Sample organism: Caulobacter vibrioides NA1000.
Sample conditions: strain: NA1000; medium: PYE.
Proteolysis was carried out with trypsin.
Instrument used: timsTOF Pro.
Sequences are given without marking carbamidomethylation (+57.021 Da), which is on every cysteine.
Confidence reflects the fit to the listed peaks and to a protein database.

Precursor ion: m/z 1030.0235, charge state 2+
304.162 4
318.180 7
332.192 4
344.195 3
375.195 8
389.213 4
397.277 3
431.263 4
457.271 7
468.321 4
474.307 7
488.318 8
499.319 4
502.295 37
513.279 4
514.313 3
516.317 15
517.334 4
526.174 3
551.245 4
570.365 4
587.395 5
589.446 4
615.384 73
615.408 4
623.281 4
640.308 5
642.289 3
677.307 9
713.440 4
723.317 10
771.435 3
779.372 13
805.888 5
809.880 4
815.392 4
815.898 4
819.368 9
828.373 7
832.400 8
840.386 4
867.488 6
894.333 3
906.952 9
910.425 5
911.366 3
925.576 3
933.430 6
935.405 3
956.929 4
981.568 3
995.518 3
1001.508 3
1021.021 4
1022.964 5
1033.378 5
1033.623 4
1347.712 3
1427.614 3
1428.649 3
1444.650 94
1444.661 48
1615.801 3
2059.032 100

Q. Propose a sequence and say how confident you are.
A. VFALALPATNQNAACAAAER
Confidence: almost certain, 99%
Runners-up: none

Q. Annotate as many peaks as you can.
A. 304.162 (y2), 375.195 (y3), 677.307 (y6), 819.368 (y8), 933.430 (y9), 1444.661 (y14), 779.372 (y15^2), 906.952 (y18^2), 318.180 (b3), 431.263 (b4), 502.295 (b5), 615.384 (b6), 1427.614 (y14-NH3), 805.888 (y16-H2O^2), 474.307 (a5), 1021.021 (precursor-H2O^2), 2059.032 (precursor)

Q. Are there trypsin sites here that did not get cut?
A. None were missed.

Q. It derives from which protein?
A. Cyclic di-GMP effector protein PopA (popA, A0A0H3C8I4), residues 369 to 388.